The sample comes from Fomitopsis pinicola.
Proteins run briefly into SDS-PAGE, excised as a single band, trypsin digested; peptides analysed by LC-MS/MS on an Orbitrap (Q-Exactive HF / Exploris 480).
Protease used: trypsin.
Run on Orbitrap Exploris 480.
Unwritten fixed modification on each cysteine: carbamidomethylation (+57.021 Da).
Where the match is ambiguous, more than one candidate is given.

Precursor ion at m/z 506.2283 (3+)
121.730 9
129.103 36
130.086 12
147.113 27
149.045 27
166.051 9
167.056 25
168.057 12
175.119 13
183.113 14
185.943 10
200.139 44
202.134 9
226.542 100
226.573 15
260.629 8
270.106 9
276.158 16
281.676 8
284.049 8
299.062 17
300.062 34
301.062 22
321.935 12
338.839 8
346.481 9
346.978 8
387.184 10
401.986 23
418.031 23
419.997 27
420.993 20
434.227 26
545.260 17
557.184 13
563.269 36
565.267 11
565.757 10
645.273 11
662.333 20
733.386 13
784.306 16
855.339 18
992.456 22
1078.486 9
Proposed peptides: {"NICHGSDAVESAEK": "99%"}
Modifications: only the fixed ones
Monoisotopic mass: 1515.6624 Da
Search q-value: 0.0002
Source protein: Nucleoside diphosphate kinase (FOMPIDRAFT_1021070, S8ESH9)
Order not shown by the fragments: N1-I2, G5-D7, S11-A12
Labelled peaks:
| m/z | ion |
|---|---|
| 129.10 | y1-H2O |
| 130.09 | y1-NH3 |
| 147.11 | y1 |
| 200.14 | a2 |
| 276.16 | y2 |
| 434.23 | y4 |
| 545.26 | y5-H2O |
| 563.27 | y5 |
| 565.27 | y11++ |
| 645.27 | y12++ |
| 662.33 | y6 |
| 733.39 | y7 |
| 784.31 | b7 |
| 855.34 | b8 |
| 992.46 | y10 |